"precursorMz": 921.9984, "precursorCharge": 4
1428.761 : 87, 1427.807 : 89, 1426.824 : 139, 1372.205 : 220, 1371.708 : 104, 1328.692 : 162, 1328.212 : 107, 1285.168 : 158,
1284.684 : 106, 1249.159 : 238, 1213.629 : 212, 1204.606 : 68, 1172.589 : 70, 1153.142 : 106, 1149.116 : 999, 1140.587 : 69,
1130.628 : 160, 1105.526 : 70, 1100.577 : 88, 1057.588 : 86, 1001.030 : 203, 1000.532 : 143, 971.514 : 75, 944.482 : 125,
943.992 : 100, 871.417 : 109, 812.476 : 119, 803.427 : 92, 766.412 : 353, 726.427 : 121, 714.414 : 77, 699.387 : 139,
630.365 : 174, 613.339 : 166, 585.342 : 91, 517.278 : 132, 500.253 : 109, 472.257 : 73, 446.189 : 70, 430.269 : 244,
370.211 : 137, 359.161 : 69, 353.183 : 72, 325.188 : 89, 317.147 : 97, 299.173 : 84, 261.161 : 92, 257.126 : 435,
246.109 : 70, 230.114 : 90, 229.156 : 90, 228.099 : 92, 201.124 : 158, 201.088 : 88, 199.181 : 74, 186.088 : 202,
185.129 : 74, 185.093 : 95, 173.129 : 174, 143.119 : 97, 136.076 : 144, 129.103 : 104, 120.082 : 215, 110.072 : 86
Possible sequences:
#1 ANALFLLSLSSAAEPSILC[Carbamidomethyl]YHPAKPFQSQLPSVK | strong, 90%
PTMs: carbamidomethylation on C19; Precursor neutral mass: 3683.964 Da; Residues the ladder does not order: A1-N2, L7-L9, P15-I17, C19-H21, P22-K24, P25-L30, P31-K34
Peak assignments: immonium H 110.07, immonium F 120.08, y1-H2O 129.10, immonium Y 136.08, internal LS-CO 173.13, internal PS 185.09, internal AL 185.13, b2 186.09, internal AE 201.09, internal LS 201.12, internal SSA-H2O 228.10, y2-NH3 229.16, internal SAA 230.11, internal SSA 246.11, b3 257.13, internal LF 261.16, internal NAL 299.17, internal SSAA 317.15, b4-NH3 353.18, internal SAAE 359.16, b4 370.21, y4 430.27, b5-NH3 500.25, b5 517.28, b6-NH3 613.34, b6 630.37, b7-NH3 726.43, y20^3 766.41, b8-H2O 812.48, y16^2 943.99, y17^2 1000.53, y17^2 M+1 1001.03, y10 1130.63, y20^2 1149.12, y21^2 1213.63, y22^2 1249.16, y23^2 1284.68, y25^2 1371.71, y25^2 M+1 1372.21, y13 1426.82

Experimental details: Sample species: Homo sapiens. Recorded for this sample: extract: whole proteome; method: triplex SILAC (light/medium/heavy), basic reversed-phase fractionation, Q Exactive; silac mix: light DMSO, medium lenalidomide 1 uM, heavy lenalidomide 10 uM; fraction: 14. The protease used was trypsin. Method used for fragmentation: HCD.